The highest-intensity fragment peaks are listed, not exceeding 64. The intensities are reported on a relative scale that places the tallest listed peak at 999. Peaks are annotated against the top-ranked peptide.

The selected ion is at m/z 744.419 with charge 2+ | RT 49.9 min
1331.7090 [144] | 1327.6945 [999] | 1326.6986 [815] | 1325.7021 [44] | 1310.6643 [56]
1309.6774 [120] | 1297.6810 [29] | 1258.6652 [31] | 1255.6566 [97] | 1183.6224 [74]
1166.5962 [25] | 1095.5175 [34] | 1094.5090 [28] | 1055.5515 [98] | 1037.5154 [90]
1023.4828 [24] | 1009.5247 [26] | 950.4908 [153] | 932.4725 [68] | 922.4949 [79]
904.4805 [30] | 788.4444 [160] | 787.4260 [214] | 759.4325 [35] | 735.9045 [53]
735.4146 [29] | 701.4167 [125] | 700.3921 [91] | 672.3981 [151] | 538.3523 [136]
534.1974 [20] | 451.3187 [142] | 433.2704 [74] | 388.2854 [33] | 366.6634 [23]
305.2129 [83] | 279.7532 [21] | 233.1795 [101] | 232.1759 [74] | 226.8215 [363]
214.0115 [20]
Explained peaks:
451.3187: y(1)
538.3523: y(2)
701.4167: y(3)
788.4444: y(4)
1055.5515: y(7)
433.2704: b(1)
700.3921: b(4)
787.4260: b(5)
950.4908: b(6)
1037.5154: b(7)
932.4725: b(6)-18
672.3981: a(4)
759.4325: a(5)
922.4949: a(6)
1009.5247: a(7)
735.4146: parent-18(2+)
735.9045: parent-17(2+)
305.2129: intact tag
Suggested sequence: (+304.21)-QN(-17.03)GISYSK(+304.21)
Confidence: 70%
Runners-up: other - 30%
Neutral mass: 1486.823 Da

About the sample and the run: Protein digestion was performed with trypsin. Instrument for these spectra: Orbitrap Fusion Lumos.